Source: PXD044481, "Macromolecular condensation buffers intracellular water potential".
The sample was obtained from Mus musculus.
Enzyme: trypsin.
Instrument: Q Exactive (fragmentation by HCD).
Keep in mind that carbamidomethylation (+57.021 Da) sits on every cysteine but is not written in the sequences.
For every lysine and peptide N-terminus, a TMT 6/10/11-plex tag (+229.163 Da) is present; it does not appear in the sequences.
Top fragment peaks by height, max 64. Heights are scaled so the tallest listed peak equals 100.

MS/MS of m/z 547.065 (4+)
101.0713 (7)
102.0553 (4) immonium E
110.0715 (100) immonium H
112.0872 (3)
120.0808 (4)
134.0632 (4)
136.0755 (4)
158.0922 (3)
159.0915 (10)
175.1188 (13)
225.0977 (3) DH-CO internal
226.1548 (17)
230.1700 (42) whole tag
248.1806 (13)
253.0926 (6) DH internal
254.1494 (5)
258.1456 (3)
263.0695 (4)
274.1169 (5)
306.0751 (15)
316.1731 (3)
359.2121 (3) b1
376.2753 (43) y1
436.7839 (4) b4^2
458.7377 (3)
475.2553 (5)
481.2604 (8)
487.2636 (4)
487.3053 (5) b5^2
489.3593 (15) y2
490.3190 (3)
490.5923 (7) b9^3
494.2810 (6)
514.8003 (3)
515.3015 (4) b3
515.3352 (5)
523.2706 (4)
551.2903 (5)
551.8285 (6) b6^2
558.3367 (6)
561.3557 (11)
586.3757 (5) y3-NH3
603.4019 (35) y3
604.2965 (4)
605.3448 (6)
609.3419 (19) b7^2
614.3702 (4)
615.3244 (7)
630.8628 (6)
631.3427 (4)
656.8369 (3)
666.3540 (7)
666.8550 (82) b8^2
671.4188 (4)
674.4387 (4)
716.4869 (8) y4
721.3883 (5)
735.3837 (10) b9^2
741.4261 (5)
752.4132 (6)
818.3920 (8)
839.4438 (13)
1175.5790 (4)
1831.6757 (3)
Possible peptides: {"EGVKTEN(+0.98)DHINLK": "near certain, 98%"}
Molecular formula: C87[13C]12H164N21[15N]3O30
Cleavages seen: 11 of 12
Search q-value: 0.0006
Measured neutral mass: 2184.231 Da